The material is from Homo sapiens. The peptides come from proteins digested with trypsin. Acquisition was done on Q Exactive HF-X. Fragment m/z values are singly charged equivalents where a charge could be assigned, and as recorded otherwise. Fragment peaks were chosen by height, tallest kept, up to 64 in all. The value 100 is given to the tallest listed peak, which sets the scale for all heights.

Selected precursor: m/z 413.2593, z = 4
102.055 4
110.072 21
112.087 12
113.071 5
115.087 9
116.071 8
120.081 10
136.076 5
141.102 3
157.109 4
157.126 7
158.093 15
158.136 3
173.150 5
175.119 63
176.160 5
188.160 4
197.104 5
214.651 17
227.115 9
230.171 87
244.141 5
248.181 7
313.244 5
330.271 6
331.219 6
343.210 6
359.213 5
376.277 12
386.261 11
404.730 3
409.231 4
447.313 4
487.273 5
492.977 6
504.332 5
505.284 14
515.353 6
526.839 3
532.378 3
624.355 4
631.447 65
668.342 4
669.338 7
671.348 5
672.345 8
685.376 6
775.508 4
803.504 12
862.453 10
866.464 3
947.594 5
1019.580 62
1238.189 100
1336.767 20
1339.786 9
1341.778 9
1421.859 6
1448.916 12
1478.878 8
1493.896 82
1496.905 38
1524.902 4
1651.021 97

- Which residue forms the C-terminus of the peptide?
  The residue is arginine (R).

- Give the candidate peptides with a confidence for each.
  (tmt)-ESK(tmt)TDVK(tmt)R - 99%

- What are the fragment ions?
  102.055  imm. E
112.087  imm. R-NH3
157.109  y1-H2O
158.093  y1-NH3
175.119  y1
230.171  whole tag
331.219  a1
359.213  b1
515.353  y2-NH3
532.378  y2
631.447  y3
775.508  a3
803.504  b3
1019.580  b5

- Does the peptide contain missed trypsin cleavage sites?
  It contains 2, located after K3 and K7.